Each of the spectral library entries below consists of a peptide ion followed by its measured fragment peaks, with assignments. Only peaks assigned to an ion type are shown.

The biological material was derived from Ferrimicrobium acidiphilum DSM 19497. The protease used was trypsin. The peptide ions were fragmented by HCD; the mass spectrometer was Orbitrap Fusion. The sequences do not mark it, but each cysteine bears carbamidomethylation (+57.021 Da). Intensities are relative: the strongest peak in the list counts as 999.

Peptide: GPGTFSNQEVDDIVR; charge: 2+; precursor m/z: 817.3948
175.120 | 107 <y(1)>
212.103 | 86 <b(3)>
295.140 | 116 <b(4)-H2O>
313.154 | 155 <b(4)>
387.272 | 127 <y(3)>
442.214 | 175 <b(5)-H2O>
502.301 | 174 <y(4)>
617.325 | 290 <y(5)>
716.393 | 185 <y(6)>
808.393 | 380 <parent-H2O^2>
845.443 | 395 <y(7)>
973.510 | 267 <y(8)>
1087.542 | 493 <y(9)>
1174.575 | 999 <y(10)>
1321.642 | 762 <y(11)>
1479.723 | 159 <y(13)>
ID confidence: very strong, 99%

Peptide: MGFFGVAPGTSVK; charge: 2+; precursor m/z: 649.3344
120.081 | 580 <Imm-F>
189.069 | 229 <b(2)>
205.098 | 63 <internal GF>
336.139 | 516 <b(3)>
352.166 | 85 <internal GFF>
409.186 | 44 <internal GFFG>
570.325 | 72 <y(6)-H2O>
588.337 | 751 <y(6)>
659.375 | 691 <y(7)>
758.440 | 158 <y(8)>
797.449 | 50 <y(9)-H2O>
815.466 | 999 <y(9)>
962.535 | 556 <y(10)>
1166.630 | 127 <y(12)>
ID confidence: very strong, 99%

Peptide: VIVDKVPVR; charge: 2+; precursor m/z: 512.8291
185.165 | 559 <a(2)>
213.160 | 433 <b(2)>
371.240 | 214 <y(3)>
406.753 | 344 <y(7)^2>
463.296 | 289 <y(8)^2>
470.310 | 168 <y(4)>
598.406 | 323 <y(5)>
713.432 | 603 <y(6)>
812.501 | 999 <y(7)>
ID confidence: very strong, 99%

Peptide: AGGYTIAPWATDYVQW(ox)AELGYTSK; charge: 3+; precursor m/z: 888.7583
335.195 | 166 <y(3)>
432.190 | 235 <b(5)-H2O>
498.257 | 231 <y(4)>
526.758 | 551 <y(9)-H2O^2>
545.276 | 406 <b(6)-H2O>
555.279 | 293 <y(5)>
563.283 | 250 <b(6)>
590.786 | 320 <y(10)-H2O^2>
606.328 | 241 <a(7)>
616.312 | 405 <b(7)-H2O>
634.325 | 359 <b(7)>
668.366 | 220 <y(6)>
797.407 | 346 <y(7)>
868.448 | 794 <y(8)>
1006.971 | 195 <y(17)-H2O^2>
1015.983 | 523 <y(17)^2>
1051.502 | 253 <y(18)^2>
1052.508 | 999 <y(9)-H2O>
1070.520 | 478 <y(9)>
1181.555 | 276 <y(10)-NH3>
1198.573 | 532 <y(10)>
1204.553 | 200 <b(12)>
1297.641 | 204 <y(11)>
ID confidence: strong, 90%